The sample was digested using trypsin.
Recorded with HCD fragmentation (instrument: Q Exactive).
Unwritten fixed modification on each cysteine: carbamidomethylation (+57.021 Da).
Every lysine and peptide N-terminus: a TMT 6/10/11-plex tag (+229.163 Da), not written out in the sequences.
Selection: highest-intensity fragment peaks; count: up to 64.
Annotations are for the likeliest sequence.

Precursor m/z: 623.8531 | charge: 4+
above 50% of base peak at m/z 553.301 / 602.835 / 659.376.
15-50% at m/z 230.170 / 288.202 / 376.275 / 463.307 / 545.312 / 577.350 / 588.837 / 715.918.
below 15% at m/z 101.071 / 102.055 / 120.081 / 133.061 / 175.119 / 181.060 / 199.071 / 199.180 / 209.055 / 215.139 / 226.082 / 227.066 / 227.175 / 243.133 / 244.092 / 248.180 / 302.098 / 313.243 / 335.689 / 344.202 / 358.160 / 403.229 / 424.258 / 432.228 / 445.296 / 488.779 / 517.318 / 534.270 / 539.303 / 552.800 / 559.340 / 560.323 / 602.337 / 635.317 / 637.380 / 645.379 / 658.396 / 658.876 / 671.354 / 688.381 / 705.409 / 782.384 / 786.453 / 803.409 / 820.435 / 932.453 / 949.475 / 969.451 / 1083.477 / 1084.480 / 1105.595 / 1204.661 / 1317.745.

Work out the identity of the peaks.
b6²⁺: 602.835
b7²⁺: 659.376
b5²⁺: 553.301
y2: 463.307
y3: 577.350
b8²⁺: 715.918
y1: 376.275
whole tag: 230.170
Q immonium: 101.071
E immonium: 102.055
y4-NH3: 688.381
y3-NH3: 560.323
b4²⁺: 488.779
int. DQ: 244.092
int. LL-CO: 199.180
int. LE: 243.133
b6: 1204.661
b5: 1105.595
y5: 820.435
y4: 705.409
b3²⁺: 424.258
int. LL: 227.175
int. LE-CO: 215.139
y5-NH3: 803.409
y4-H2O²⁺: 344.202
b7: 1317.745
y6-NH3: 932.453
y2-H2O: 445.296
int. EEV: 358.160
y6: 949.475
y3-H2O: 559.340

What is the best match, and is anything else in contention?
KMEEEVLLLEDQNSK
Match probability: 0.99

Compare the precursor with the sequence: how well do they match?
Calc. m/z 623.8526, error +0.8 ppm.